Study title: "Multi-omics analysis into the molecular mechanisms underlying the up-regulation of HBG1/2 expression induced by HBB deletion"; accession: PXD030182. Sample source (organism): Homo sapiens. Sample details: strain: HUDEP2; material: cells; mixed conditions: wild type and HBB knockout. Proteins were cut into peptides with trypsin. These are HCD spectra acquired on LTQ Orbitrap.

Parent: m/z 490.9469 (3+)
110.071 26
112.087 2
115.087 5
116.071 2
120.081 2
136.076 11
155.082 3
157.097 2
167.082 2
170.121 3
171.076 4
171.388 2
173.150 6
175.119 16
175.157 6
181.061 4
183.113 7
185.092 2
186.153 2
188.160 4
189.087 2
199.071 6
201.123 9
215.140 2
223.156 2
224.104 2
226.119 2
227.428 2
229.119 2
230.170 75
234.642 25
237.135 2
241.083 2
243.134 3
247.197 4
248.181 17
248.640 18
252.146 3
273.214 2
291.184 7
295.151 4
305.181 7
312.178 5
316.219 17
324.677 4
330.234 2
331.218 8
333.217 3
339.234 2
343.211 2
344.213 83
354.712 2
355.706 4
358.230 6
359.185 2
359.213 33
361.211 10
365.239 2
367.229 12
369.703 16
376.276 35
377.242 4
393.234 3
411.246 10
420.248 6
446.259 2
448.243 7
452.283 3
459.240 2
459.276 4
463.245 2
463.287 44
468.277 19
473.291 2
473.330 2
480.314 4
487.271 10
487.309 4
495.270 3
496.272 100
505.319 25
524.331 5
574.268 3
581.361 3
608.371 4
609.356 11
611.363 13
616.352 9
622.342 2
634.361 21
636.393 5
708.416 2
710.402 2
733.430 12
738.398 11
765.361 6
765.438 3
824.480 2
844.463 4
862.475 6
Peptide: (tmt)-EHIEVEEK(tmt) (prob. 99%)
Mods: a TMT 6/10/11-plex tag on the N-terminus and a TMT 6/10/11-plex tag on K8
Formula: C59[13C]8H109N13[15N]2O21
Calculated monoisotopic mass: 1469.8132 Da
Error: +3.9 ppm
Explained intensity: 47%
Bonds covered: 7 of 7
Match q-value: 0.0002
Taxon: Homo sapiens
Precursor neutral mass: 1469.819 Da
Order taken from the database: none
Marked peaks: 376.276 -> y1, 505.319 -> y2, 634.361 -> y3, 733.430 -> y4, 862.475 -> y5, 359.213 -> b1, 496.272 -> b2, 248.640 -> b2++, 609.356 -> b3, 305.181 -> b3++, 738.398 -> b4, 369.703 -> b4++, 487.309 -> y2-H2O, 616.352 -> y3-H2O, 844.463 -> y5-H2O, 331.218 -> a1, 468.277 -> a2, 581.361 -> a3, 710.402 -> a4, 110.071 -> imm. H, 230.170 -> cleaved tag